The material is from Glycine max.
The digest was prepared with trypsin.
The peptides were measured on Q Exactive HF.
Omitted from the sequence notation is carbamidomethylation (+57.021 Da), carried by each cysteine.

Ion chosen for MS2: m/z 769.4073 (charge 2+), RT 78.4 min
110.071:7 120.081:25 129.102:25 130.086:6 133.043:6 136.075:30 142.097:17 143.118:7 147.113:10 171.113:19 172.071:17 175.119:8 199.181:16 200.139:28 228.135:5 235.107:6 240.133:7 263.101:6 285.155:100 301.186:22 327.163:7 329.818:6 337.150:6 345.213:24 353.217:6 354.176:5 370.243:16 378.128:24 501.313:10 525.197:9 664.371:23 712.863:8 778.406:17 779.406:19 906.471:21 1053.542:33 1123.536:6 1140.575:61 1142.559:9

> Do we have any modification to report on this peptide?
The answer is no.

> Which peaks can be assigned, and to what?
| m/z | ion |
|---|---|
| 147.113 | y1 |
| 345.213 | y3 |
| 501.313 | y4 |
| 664.371 | y5 |
| 778.406 | y6 |
| 906.471 | y7 |
| 1053.542 | y8 |
| 1140.575 | y9 |
| 712.863 | y12++ |
| 171.113 | b2 |
| 285.155 | b3 |
| 129.102 | y1-H2O |
| 130.086 | y1-NH3 |
| 1123.536 | y9-NH3 |
| 143.118 | a2 |
| 172.071 | int GN |
| 200.139 | int NL-CO |
| 228.135 | int NL |
| 235.107 | int SF |
| 120.081 | imm. F |
| 136.075 | imm. Y |

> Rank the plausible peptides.
IGNLSFQNYRPTK - confident, 99%

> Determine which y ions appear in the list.
y1, y3, y4, y5, y6, y7, y8, y9 and y12.

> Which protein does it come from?
Cytochrome f (petA, P49161), residues 132 to 144; the same sequence is also encoded elsewhere (other genes: 1).